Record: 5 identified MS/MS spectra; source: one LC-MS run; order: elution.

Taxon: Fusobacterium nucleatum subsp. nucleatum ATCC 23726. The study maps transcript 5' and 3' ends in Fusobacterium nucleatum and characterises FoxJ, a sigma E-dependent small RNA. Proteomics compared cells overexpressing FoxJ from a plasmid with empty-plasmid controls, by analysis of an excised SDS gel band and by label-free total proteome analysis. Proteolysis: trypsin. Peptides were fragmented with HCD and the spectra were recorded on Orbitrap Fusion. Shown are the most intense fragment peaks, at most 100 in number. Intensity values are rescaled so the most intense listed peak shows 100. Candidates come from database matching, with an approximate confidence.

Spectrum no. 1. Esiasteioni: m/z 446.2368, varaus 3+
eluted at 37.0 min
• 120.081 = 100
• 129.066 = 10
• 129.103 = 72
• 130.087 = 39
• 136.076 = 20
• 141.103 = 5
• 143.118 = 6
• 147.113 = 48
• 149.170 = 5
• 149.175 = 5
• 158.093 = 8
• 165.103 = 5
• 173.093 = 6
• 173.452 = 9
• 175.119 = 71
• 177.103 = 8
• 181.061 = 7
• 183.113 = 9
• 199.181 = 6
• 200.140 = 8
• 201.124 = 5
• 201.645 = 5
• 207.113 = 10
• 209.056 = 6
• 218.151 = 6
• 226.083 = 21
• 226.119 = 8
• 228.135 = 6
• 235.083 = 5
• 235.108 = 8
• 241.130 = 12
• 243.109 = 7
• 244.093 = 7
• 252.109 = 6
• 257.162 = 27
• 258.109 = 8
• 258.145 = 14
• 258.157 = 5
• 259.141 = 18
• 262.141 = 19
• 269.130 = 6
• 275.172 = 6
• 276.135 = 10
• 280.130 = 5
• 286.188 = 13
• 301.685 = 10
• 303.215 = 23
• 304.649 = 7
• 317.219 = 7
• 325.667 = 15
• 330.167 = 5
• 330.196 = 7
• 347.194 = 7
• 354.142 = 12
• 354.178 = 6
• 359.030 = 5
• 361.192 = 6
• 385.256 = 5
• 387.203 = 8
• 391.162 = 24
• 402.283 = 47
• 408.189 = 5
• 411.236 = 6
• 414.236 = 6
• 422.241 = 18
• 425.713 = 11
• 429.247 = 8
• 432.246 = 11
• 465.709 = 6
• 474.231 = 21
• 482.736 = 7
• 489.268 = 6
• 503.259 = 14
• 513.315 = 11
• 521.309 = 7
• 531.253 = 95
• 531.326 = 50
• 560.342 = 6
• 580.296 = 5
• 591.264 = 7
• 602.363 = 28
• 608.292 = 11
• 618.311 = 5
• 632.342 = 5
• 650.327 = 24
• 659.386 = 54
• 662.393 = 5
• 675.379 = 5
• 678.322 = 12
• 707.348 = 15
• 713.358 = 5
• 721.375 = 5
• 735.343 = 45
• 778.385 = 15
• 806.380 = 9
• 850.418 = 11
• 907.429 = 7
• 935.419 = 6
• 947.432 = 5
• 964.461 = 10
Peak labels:
m/z 175.119: y1 +R
m/z 303.215: y2 +K
m/z 402.283: y3 +V
m/z 201.645: y3++
m/z 531.326: y4 +E
m/z 602.363: y5 +A
m/z 301.685: y5++
m/z 659.386: y6 +G
m/z 330.196: y6++
m/z 258.157: b2 +TR
m/z 474.231: b4 +SE
m/z 531.253: b5 +G
m/z 678.322: b6 +F
m/z 735.343: b7 +G
m/z 806.380: b8 +A
m/z 935.419: b9 +E
m/z 158.093: y1-NH3
m/z 286.188: y2-NH3
m/z 385.256: y3-NH3
m/z 513.315: y4-H2O
m/z 257.162: y4-H2O++
m/z 241.130: b2-NH3
m/z 503.259: a5
m/z 650.327: a6
m/z 707.348: a7
m/z 778.385: a8
m/z 907.429: a9
m/z 129.066: internal GA
m/z 258.109: internal GAE
m/z 276.135: internal FGA
m/z 391.162: internal EGFG
m/z 120.081: immonium F
Candidates, best first: {"TRSEGFGAEVKR": 0.99}
Bond coverage: 9 of 11
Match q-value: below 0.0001
Observed mass: 1335.689 Da
Order not shown by the fragments: T1-R2, S3-E4
Probable co-eluting peptide: NHREALENIDK, charge 3, m/z 446.90; its peaks: y1 147.113, b2 252.109, y2 262.141, y4 489.268, b5 608.292, y5 618.311, b6 721.375, b7 850.418, b8 964.461

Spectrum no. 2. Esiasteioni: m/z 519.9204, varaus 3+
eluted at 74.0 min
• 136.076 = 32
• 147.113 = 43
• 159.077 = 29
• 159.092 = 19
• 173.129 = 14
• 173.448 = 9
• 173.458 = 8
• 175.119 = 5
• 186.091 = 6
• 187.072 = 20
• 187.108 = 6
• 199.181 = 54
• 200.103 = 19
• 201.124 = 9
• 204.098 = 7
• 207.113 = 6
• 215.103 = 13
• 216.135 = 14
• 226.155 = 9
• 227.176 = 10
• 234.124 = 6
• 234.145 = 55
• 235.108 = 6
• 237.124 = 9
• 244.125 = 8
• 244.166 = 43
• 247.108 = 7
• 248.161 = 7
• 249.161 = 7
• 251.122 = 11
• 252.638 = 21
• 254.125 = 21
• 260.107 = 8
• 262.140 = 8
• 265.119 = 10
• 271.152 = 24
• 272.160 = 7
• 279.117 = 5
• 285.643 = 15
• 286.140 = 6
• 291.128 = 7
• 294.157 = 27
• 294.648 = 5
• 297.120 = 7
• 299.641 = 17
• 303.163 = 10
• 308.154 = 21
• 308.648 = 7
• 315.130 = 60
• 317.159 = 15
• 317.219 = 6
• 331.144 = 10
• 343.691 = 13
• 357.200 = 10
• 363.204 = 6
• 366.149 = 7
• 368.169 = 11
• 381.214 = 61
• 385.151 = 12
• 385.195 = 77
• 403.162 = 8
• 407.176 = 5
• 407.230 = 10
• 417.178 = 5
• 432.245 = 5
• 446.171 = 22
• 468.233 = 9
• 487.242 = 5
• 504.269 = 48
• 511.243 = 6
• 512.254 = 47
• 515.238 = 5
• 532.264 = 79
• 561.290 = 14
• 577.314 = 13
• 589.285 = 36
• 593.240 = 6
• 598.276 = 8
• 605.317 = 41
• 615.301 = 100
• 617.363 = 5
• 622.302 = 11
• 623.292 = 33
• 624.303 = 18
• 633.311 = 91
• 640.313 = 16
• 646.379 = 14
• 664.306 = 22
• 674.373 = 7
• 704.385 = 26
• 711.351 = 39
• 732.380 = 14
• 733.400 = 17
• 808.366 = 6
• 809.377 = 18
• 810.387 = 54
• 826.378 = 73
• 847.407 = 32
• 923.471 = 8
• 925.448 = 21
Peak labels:
m/z 147.113: y1 +K
m/z 234.145: y2 +S
m/z 381.214: y3 +F
m/z 512.254: y4 +M
m/z 640.313: y5 +Q
m/z 711.351: y6 +A
m/z 826.378: y7 +D
m/z 925.448: y8 +V
m/z 271.152: b2 +NR
m/z 385.195: b3 +N
m/z 532.264: b4 +F
m/z 633.311: b5 +T
m/z 317.159: b5++
m/z 732.380: b6 +V
m/z 847.407: b7 +D
m/z 216.135: y2-H2O
m/z 363.204: y3-H2O
m/z 622.302: y5-H2O
m/z 623.292: y5-NH3
m/z 808.366: y7-H2O
m/z 254.125: b2-NH3
m/z 368.169: b3-NH3
m/z 515.238: b4-NH3
m/z 615.301: b5-H2O
m/z 308.154: b5-H2O++
m/z 308.648: b5-NH3++
m/z 357.200: a3
m/z 504.269: a4
m/z 605.317: a5
m/z 704.385: a6
m/z 159.077: internal DA-CO
m/z 173.129: internal TV-CO
m/z 187.072: internal DA
m/z 187.108: internal VD-CO
m/z 200.103: internal AQ
m/z 201.124: internal TV
m/z 207.113: internal FS-CO
m/z 215.103: internal VD
m/z 235.108: internal FS
m/z 251.122: internal MF-CO
m/z 260.107: internal QM
m/z 279.117: internal MF
m/z 286.140: internal VDA
m/z 315.130: internal DAQ
m/z 331.144: internal AQM
m/z 366.149: internal MFS
m/z 407.176: internal QMF
m/z 446.171: internal DAQM
Candidates, best first: {"NRNFTVDAQMFSK": 0.99}
Bond coverage: 11 of 12
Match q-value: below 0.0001
Observed mass: 1556.739 Da
Order not shown by the fragments: N1-R2

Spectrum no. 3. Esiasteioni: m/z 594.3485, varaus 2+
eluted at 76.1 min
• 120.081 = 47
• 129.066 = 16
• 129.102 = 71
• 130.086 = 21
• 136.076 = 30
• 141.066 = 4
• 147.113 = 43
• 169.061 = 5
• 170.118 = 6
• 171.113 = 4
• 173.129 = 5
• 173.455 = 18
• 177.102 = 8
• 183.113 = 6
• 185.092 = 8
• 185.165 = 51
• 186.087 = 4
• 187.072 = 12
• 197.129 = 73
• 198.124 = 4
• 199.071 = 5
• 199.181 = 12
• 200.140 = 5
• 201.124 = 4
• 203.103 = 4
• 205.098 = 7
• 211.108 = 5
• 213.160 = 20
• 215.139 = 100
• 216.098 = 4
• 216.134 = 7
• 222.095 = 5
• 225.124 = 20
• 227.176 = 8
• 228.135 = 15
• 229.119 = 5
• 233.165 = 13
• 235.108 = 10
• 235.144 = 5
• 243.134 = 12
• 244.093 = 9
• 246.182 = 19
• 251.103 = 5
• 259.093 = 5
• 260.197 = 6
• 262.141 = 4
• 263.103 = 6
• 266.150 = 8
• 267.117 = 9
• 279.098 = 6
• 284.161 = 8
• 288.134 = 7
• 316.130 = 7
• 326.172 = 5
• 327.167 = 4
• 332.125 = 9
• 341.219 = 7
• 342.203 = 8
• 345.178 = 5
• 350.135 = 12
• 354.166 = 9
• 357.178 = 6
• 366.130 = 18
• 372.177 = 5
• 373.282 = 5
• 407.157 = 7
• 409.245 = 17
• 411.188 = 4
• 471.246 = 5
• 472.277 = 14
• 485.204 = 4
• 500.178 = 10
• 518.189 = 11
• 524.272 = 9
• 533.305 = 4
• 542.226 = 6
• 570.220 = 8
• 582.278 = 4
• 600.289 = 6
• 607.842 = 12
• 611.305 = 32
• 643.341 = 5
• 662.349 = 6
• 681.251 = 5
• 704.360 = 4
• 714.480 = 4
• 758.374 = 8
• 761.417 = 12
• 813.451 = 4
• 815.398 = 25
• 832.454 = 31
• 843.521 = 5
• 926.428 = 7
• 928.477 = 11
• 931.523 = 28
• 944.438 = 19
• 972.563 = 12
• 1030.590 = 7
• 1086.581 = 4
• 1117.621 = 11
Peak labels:
m/z 147.113: y1 +K
m/z 260.197: y2 +L
m/z 373.282: y3 +L
m/z 714.480: y6 +ILD
m/z 843.521: y7 +E
m/z 972.563: y8 +E
m/z 216.134: b2 +SK
m/z 345.178: b3 +E
m/z 129.102: y1-H2O
m/z 130.086: y1-NH3
m/z 198.124: b2-H2O
m/z 327.167: b3-H2O
Candidates, best first: {"SKEEILDLLK": 0.85, "SKEEIIDIIK": 0.05}
I/L variants: identical fragment masses.
Bond coverage: 6 of 9
Observed mass: 1186.682 Da
Order not shown by the fragments: S1-K2, I5-D7
Probable co-eluting peptide: EIEGFSDYVK, charge 2, m/z 593.79; its peaks: b2 243.134, y2 246.182, b3 372.177, y3 409.245, y4 524.272, y5 611.305, y6 758.374, y7 815.398, y8 944.438

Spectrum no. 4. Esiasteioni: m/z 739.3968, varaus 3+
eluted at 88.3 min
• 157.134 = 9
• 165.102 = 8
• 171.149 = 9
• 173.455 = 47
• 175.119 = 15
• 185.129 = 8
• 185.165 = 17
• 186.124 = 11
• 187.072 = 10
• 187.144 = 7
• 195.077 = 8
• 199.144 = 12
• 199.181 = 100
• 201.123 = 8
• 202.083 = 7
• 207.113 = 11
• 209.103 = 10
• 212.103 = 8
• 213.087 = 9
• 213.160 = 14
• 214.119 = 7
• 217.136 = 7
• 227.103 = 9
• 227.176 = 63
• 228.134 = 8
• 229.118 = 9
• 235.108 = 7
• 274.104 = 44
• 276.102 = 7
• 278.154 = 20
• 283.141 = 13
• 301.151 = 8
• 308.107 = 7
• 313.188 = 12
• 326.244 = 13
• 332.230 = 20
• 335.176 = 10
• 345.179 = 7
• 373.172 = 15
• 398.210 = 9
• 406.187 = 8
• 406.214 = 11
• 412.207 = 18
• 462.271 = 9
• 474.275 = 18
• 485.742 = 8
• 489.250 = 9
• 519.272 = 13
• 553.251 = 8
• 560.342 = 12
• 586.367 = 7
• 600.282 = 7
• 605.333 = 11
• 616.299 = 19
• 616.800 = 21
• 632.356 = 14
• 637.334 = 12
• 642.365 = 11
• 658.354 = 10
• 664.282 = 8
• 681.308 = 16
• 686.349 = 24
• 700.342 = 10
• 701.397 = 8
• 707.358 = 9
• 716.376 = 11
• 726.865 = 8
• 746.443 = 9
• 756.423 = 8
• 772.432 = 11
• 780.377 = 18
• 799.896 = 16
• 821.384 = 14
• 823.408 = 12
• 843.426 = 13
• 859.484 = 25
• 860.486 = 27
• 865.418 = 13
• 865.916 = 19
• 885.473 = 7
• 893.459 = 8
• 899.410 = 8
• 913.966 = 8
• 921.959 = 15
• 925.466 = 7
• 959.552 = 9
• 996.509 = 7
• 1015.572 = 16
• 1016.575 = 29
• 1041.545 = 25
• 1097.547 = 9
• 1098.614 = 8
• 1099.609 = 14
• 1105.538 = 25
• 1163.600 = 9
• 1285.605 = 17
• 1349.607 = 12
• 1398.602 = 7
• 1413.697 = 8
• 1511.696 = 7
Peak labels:
m/z 278.154: y2 +MK
m/z 335.176: y3 +G
m/z 406.214: y4 +A
m/z 553.251: y5 +M(ox)
m/z 681.308: y6 +Q
m/z 780.377: y7 +V
m/z 893.459: y8 +I
m/z 1105.538: y10 +PD
m/z 1349.607: y12 +DE
m/z 227.176: b2 +LI
m/z 326.244: b3 +V
m/z 489.250: y5-CH4SO
m/z 664.282: y6-NH3
m/z 716.376: y7-CH4SO
m/z 1041.545: y10-CH4SO
m/z 1285.605: y12-CH4SO
m/z 199.181: a2
m/z 276.102: internal M(ox)AG
m/z 283.141: internal VNS-H2O
m/z 301.151: internal VNS
m/z 313.188: internal VVN
m/z 373.172: internal KDE
Candidates, best first: {"LIVVNSLKDEPDIVQM(ox)AGMK": 0.99}
Bond coverage: 11 of 19
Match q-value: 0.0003
Observed mass: 2215.169 Da
Order not shown by the fragments: V4-K8, D9-E10, P11-D12, M19-K20

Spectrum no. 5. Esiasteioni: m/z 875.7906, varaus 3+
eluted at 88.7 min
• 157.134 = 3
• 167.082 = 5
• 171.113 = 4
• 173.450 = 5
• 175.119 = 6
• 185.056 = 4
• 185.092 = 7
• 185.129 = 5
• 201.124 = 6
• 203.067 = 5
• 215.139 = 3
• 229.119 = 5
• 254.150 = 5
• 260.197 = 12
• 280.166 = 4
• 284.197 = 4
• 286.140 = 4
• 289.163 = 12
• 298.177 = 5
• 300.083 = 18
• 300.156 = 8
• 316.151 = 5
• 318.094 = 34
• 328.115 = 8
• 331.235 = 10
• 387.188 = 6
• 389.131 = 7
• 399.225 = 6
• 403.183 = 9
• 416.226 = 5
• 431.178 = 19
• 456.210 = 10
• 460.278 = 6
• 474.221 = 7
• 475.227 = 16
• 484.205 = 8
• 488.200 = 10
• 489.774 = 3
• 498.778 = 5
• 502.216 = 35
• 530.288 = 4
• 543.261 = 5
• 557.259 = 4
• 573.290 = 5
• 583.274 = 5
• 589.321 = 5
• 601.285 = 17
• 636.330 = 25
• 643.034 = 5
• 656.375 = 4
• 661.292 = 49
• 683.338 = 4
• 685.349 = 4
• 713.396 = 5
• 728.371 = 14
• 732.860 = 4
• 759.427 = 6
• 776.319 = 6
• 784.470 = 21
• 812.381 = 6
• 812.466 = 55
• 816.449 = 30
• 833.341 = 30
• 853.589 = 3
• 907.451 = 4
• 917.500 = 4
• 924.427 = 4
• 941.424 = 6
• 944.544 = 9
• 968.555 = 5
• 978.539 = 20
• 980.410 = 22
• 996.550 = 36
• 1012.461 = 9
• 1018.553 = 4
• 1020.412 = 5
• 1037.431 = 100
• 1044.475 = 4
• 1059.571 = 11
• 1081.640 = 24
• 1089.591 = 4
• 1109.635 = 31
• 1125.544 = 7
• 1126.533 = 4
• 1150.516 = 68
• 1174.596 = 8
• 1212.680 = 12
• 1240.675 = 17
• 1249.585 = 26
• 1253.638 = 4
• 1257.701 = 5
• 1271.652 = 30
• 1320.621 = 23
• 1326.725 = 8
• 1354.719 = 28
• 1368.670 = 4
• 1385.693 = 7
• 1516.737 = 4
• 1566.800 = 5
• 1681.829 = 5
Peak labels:
m/z 260.197: y2 +LK
m/z 331.235: y3 +A
m/z 460.278: y4 +E
m/z 589.321: y5 +E
m/z 759.427: y7 +GL
m/z 816.449: y8 +G
m/z 944.544: y9 +K
m/z 1059.571: y10 +D
m/z 530.288: y10++
m/z 1174.596: y11 +D
m/z 1271.652: y12 +P
m/z 636.330: y12++
m/z 1385.693: y13 +N
m/z 1516.737: y14 +M
m/z 907.451: y17++ +PSI
m/z 656.375: b6
m/z 713.396: b7 +G
m/z 812.466: b8 +V
m/z 996.550: b10 +PS
m/z 498.778: b10++
m/z 1109.635: b11 +I
m/z 1240.675: b12 +M
m/z 1354.719: b13 +N
m/z 1566.800: b15 +PD
m/z 1681.829: b16 +D
m/z 1253.638: y12-H2O
m/z 1368.670: y13-NH3
m/z 254.150: b3-H2O
m/z 978.539: b10-H2O
m/z 489.774: b10-H2O++
m/z 784.470: a8
m/z 968.555: a10
m/z 1081.640: a11
m/z 1212.680: a12
m/z 1326.725: a13
m/z 280.166: internal PSI-H2O
m/z 298.177: internal PSI
m/z 300.156: internal GLE
m/z 328.115: internal PDD
m/z 456.210: internal PDDK
m/z 543.261: internal PSIMN
Candidates, best first: {"GTIIRDGVPSIMNPDDKGGLEEALK": 0.99}
Bond coverage: 16 of 24
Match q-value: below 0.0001
Observed mass: 2624.350 Da
Order not shown by the fragments: G1-D6, P9-S10, G19-L20, L24-K25
Probable co-eluting peptide: DSDIAVLGFGDGEGENR, charge 2, m/z 875.90; its peaks: y1 175.119, b2 203.067, y2 289.163, b3 318.094, b4 431.178, y4 475.227, b5 502.216, b6 601.285, y6 661.292, y7 776.319, y8 833.341, y9 980.410, y10 1037.431, y11 1150.516, y12 1249.585, y13 1320.621